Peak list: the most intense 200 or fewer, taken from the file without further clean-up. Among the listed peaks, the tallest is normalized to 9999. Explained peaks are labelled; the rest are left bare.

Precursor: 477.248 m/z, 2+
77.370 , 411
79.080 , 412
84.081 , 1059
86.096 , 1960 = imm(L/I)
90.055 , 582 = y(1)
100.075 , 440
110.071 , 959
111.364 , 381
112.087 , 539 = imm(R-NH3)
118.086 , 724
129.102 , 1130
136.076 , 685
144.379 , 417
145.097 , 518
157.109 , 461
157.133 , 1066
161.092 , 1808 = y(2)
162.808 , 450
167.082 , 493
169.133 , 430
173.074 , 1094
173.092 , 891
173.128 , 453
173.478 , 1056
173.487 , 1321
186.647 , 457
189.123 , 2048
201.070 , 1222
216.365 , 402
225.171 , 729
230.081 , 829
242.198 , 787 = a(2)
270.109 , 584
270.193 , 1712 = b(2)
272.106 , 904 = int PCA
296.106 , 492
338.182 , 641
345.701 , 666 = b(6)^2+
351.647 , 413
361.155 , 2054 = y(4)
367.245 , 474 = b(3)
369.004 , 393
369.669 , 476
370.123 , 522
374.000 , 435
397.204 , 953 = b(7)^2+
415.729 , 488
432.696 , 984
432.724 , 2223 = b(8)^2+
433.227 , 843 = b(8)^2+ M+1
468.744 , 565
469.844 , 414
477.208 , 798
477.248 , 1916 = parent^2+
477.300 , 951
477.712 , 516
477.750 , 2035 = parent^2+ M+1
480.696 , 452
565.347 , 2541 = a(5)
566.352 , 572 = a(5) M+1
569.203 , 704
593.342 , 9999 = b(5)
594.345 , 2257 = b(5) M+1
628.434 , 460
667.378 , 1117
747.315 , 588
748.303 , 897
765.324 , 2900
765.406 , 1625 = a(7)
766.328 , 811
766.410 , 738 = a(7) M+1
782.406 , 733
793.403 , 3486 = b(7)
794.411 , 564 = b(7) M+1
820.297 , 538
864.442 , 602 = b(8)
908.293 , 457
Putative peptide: RLPPEPCAA (99%)
Modifications: none; Elemental formula: C41H68N12O12S; Calculated monoisotopic mass: 952.4800 Da; Intensity explained: 52%; Source protein: Beta-3 adrenergic receptor (ADRB3, P13945); Position in protein: 366-374; Precursor neutral mass: 952.481 Da; Residues the ladder does not order: R1-L2, P4-E5

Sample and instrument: Sample: Homo sapiens. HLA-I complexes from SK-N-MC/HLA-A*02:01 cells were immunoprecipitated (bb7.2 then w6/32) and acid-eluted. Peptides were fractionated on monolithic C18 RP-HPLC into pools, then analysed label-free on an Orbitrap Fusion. Experimental condition: run type: fraction series; strain: SK-N-MC expressing HLA-A*02:01; material: cells; health: Ewing sarcoma; treatment: interferon gamma; dose: 100 IU/mL; time: 24 h; extract: HLA class I peptides (bb7.2 immunoprecipitation); fraction: 2. Data were acquired on peptides that had not been treated with a protease. Acquisition: HCD on Orbitrap Fusion.